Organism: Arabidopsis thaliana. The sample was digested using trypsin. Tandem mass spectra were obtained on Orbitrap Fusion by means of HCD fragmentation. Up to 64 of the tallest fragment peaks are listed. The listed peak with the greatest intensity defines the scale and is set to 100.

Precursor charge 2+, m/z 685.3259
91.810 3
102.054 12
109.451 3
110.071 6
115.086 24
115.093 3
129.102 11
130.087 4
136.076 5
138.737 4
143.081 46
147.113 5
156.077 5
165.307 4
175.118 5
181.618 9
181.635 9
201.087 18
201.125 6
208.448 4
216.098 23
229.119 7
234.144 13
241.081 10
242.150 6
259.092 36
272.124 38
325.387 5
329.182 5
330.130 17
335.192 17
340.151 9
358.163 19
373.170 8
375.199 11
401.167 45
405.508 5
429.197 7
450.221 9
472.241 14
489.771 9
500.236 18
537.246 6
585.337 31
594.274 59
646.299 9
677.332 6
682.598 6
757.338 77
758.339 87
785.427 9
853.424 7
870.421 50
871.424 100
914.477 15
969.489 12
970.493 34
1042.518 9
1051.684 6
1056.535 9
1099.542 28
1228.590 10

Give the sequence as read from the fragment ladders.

The precursor ion at m/z 685.3259 carries charge 2+, so its neutral mass is 1368.637 Da.

Starting from water plus a proton (19.018), the y series reads from the C-terminus:
y1 147.113: +128.095 = K
y2 234.144: +87.031 = S
y3 335.192: +101.048 = T
y4 450.221: +115.029 = D
y6 594.274: +144.053 = a gap that may be G + S (this step gives no order)
y7 757.338: +163.064 = Y
y8 870.421: +113.083 = L/I
y9 969.489: +99.068 = V
Step from the last y ion to MH+: 400.16 = a gap (residues unknown)

b-ion series, N-terminus onward, starting at 1.007 (a proton):
b2 143.081: +142.074 = perhaps A + A
b3 272.124: +129.043 = E
b4 401.167: +129.043 = E
b5 500.236: +99.069 = V

Together the steps give {142.074}EEVLY{144.053}DTSK, with each open stretch written as its mass. I and L are not distinguished.

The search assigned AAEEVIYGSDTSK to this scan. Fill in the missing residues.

- AA: calculated 142.074, observed 142.074
- GS: calculated 144.053, observed 144.053
The whole peptide comes to 1368.641 Da, against 1368.637 measured.

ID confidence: 99%
Marked peaks: 147.113 [y1]; 234.144 [y2]; 335.192 [y3]; 450.221 [y4]; 594.274 [y6]; 757.338 [y7]; 870.421 [y8]; 969.489 [y9]; 143.081 [b2]; 272.124 [b3]; 401.167 [b4]; 500.236 [b5]; 129.102 [y1-H2O]; 130.087 [y1-NH3]; 115.086 [a2]; 373.170 [a4]; 472.241 [a5]; 330.130 [internal AEE]; 340.151 [internal EEV-H2O]; 358.163 [internal EEV]; 429.197 [internal AEEV]; 102.054 [E immonium]; 136.076 [Y immonium]